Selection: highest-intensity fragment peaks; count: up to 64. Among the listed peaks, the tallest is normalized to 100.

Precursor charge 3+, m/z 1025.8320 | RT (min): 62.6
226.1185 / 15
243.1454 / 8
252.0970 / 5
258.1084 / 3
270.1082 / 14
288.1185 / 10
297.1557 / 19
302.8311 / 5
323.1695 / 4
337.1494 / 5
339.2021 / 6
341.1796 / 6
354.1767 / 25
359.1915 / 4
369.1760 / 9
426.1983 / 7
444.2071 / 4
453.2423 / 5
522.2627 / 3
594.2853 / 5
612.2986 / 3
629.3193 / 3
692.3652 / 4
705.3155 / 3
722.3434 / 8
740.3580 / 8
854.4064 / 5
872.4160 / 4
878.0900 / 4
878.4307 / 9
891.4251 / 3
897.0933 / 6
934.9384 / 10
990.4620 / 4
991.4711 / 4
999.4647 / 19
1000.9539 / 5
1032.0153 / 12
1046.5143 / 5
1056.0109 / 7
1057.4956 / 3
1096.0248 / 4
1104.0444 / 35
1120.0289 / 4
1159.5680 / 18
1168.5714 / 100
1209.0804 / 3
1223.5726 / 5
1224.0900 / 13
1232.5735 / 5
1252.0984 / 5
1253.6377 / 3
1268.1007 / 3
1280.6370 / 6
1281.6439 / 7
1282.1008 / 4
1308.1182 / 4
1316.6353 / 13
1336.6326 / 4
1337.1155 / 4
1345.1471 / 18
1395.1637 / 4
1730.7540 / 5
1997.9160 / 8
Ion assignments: 1730.7540: y13; 1997.9160: y16; 999.4647: y16^2; 1056.0109: y17^2; 1120.0289: y18^2; 1168.5714: y19^2; 1232.5735: y20^2; 1268.1007: y21^2; 1316.6353: y22^2; 1345.1471: y23^2; 288.1185: b3; 444.2071: b5; 612.2986: b7; 740.3580: b8; 990.4620: y16-18^2; 1159.5680: y19-18^2; 1223.5726: y20-18^2; 1224.0900: y20-17^2; 1308.1182: y22-17^2; 1336.6326: y23-17^2; 270.1082: b3-18; 369.1760: b4-18; 426.1983: b5-18; 594.2853: b7-18; 722.3434: b8-18; 226.1185: internal-QP; 258.1084: internal-QE; 297.1557: internal-PAQ; 339.2021: internal-PQL; 341.1796: internal-SVGP; 354.1767: internal-QPQ; 522.2627: internal-PAQPQ
Rank 1: EASVGPAQPQLPAVLQESRTSVSSC(gsh)TK, 0.35
Observed mass: 3074.474 Da

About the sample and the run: The sample was prepared from Mus musculus. Proteins were digested with trypsin. The peptide ions were fragmented by HCD; the mass spectrometer was Q Exactive HF-X.